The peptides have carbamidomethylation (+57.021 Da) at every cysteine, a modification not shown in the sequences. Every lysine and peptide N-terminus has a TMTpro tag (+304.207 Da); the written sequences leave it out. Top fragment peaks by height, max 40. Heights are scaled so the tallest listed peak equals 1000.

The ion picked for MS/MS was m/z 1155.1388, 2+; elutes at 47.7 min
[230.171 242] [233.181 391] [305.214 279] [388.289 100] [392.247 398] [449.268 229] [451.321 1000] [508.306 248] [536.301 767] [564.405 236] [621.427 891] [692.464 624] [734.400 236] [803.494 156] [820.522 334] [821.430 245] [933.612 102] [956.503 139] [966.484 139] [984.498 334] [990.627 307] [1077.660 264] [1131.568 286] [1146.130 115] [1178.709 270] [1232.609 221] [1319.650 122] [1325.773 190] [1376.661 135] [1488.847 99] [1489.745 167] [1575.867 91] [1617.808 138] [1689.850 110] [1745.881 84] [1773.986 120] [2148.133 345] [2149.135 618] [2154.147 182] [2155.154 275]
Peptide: SGSPTSYFTSGLQAGLK, probability 0.99
PTMs: only the fixed ones
Monoisotopic mass: 2308.2560 Da
Organism: Homo sapiens
Peptide ends: one end was not made by the enzyme
Assignments: 451.321 -> y1, 564.405 -> y2, 621.427 -> y3, 692.464 -> y4, 820.522 -> y5, 933.612 -> y6, 990.627 -> y7, 1077.660 -> y8, 1178.709 -> y9, 1325.773 -> y10, 1488.847 -> y11, 1575.867 -> y12, 1773.986 -> y14, 392.247 -> b1, 449.268 -> b2, 536.301 -> b3, 734.400 -> b5, 821.430 -> b6, 984.498 -> b7, 1131.568 -> b8, 1232.609 -> b9, 1319.650 -> b10, 1376.661 -> b11, 1489.745 -> b12, 1617.808 -> b13, 1745.881 -> b15, 803.494 -> y5-NH3, 966.484 -> b7-H2O, 508.306 -> a3, 956.503 -> a7, 1146.130 -> parent-H2O++, 305.214 -> whole tag

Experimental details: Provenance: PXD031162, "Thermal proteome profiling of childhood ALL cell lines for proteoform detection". Origin (species): Homo sapiens. Sample details: material: cells; health: childhood B cell precursor acute lymphoblastic leukemia; extract: soluble protein after heat treatment; fraction: 57. The enzyme used for digestion was trypsin. Data were collected with HCD fragmentation on Q Exactive HF.